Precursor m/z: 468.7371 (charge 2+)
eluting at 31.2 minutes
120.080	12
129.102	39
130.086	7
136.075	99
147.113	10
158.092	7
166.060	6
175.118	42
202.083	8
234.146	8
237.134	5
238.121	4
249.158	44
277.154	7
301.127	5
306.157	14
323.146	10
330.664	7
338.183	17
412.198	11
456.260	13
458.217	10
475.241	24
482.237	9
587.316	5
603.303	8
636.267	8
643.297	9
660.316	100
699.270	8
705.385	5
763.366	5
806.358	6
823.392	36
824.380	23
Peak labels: 136.075 is Imm-Y; 158.092 is y1-NH3; 175.118 is y1; 249.158 is a2; 277.154 is b2; 323.146 is int GQH; 330.664 is y5++; 338.183 is y2; 412.198 is y6++; 458.217 is y3-NH3; 475.241 is y3; 603.303 is y4; 643.297 is y5-NH3; 660.316 is y5; 806.358 is y6-NH3; 823.392 is y6
Best candidate: LYGQHYR, confident, 99%
Chemical formula: C43H61N13O11 | Share of listed intensity explained: 69% | Bond coverage: 6 of 6

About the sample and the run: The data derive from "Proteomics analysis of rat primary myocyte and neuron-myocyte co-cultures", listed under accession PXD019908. In terms of species, the sample is from Rattus norvegicus. The digest was prepared with trypsin. Measurements were performed with Q Exactive as the instrument.